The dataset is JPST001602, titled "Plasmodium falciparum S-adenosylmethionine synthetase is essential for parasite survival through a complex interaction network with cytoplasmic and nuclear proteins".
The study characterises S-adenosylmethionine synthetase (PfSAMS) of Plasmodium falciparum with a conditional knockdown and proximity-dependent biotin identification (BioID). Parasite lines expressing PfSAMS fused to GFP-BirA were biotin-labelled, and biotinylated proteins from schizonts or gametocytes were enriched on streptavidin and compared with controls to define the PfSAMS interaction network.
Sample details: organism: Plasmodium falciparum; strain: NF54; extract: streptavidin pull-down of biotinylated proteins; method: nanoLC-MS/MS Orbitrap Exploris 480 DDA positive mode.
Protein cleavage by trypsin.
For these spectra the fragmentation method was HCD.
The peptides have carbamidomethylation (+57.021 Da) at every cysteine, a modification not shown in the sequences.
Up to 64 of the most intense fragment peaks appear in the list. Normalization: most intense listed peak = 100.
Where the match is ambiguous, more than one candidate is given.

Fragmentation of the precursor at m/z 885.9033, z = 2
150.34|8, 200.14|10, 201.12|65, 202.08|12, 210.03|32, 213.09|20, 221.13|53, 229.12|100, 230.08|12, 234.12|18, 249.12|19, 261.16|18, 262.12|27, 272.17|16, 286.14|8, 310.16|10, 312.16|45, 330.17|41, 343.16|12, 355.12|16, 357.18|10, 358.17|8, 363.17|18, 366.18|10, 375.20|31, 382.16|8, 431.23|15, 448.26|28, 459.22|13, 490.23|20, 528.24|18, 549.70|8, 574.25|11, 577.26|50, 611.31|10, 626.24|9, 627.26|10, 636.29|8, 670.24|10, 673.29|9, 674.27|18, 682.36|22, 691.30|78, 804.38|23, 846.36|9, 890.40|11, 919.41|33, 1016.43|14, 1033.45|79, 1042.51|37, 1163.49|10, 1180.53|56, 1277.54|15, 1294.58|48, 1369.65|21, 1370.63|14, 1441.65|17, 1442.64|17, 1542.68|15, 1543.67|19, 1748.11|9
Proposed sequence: VETFNFNDINSDNNK
Estimated confidence: 0.99
Modifications: none; Chemical formula: C75H111N21O29; Theoretical neutral mass: 1769.7857 Da; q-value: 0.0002; Neutral mass: 1769.792 Da
Ion assignments:
m/z 201.12: a(2)
m/z 202.08: NS internal
m/z 221.13: TF-CO internal
m/z 229.12: b(2)
m/z 230.08: ND internal
m/z 234.12: FN-CO internal
m/z 249.12: TF internal
m/z 261.16: y(2)
m/z 262.12: FN internal
m/z 312.16: b(3)-H2O
m/z 330.17: b(3)
m/z 343.16: NDI internal
m/z 358.17: y(3)-NH3
m/z 363.17: TFN internal
m/z 375.20: y(3)
m/z 459.22: b(4)-H2O
m/z 490.23: y(4)
m/z 574.25: b(5)-NH3
m/z 577.26: y(5)
m/z 673.29: y(6)-H2O
m/z 674.27: y(6)-NH3
m/z 691.30: y(6)
m/z 804.38: y(7)
m/z 919.41: y(8)
m/z 1016.43: y(9)-NH3
m/z 1033.45: y(9)
m/z 1163.49: y(10)-NH3
m/z 1180.53: y(10)
m/z 1277.54: y(11)-NH3
m/z 1294.58: y(11)
m/z 1441.65: y(12)
m/z 1542.68: y(13)